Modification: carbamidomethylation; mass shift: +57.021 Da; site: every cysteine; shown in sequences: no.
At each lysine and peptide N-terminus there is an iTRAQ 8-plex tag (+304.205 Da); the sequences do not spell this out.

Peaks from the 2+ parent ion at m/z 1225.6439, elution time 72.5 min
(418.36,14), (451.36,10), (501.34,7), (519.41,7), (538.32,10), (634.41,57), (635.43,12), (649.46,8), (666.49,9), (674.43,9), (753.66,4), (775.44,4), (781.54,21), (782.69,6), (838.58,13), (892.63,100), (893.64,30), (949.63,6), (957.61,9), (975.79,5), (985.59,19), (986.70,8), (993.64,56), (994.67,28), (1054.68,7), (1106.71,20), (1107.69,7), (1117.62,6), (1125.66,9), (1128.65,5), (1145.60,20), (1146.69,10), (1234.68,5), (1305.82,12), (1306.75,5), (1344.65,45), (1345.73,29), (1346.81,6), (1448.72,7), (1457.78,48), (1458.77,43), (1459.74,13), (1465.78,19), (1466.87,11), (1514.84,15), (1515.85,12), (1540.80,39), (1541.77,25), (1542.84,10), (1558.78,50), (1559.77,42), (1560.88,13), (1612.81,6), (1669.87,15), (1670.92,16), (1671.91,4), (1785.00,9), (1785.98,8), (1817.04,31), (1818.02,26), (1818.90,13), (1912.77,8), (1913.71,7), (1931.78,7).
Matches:
1) LTDFGFCAQITPEQSK, probability 99%
Calculated monoisotopic mass: 2449.2773 Da
Precursor error: -1.6 ppm
Explained intensity: 84%
Bond coverage: 14 of 15
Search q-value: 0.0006
Residues the ladder does not order: P12-E13
Marked peaks:
m/z 418.36: b1+
m/z 451.36: y1+
m/z 501.34: b2-H2O+
m/z 519.41: b2+
m/z 538.32: y2+
m/z 634.41: b3+
m/z 635.43: b3+ isotope
m/z 649.46: y3-NH3+
m/z 666.49: y3+
m/z 781.54: b4+
m/z 782.69: b4+ isotope
m/z 838.58: b5+
m/z 892.63: y5+
m/z 893.64: y5+ isotope
m/z 957.61: a6+
m/z 985.59: b6+
m/z 986.70: b6+ isotope
m/z 993.64: y6+
m/z 994.67: y6+ isotope
m/z 1106.71: y7+
m/z 1107.69: y7+ isotope
m/z 1117.62: a7+
m/z 1128.65: b7-NH3+
m/z 1145.60: b7+
m/z 1146.69: b7+ isotope
m/z 1234.68: y8+
m/z 1305.82: y9+
m/z 1306.75: y9+ isotope
m/z 1344.65: b9+
m/z 1345.73: b9+ isotope
m/z 1448.72: y10-NH3+
m/z 1457.78: b10+
m/z 1458.77: b10+ isotope
m/z 1465.78: y10+
m/z 1466.87: y10+ isotope
m/z 1540.80: b11-H2O+
m/z 1558.78: b11+
m/z 1559.77: b11+ isotope
m/z 1612.81: y11+
m/z 1669.87: y12+
m/z 1670.92: y12+ isotope
m/z 1785.00: b13+
m/z 1785.98: b13+ isotope
m/z 1817.04: y13+
m/z 1818.02: y13+ isotope

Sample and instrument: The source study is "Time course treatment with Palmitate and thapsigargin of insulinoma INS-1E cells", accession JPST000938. The analysed material came from Rattus rattus. Conditions of this sample: material: INS-1E insulinoma cells; strain: INS-1E. The enzyme used for digestion was trypsin. The peptide ions were fragmented by CID; the mass spectrometer was LTQ Orbitrap Velos. Expect fragment mass errors of up to 0.5 m/z.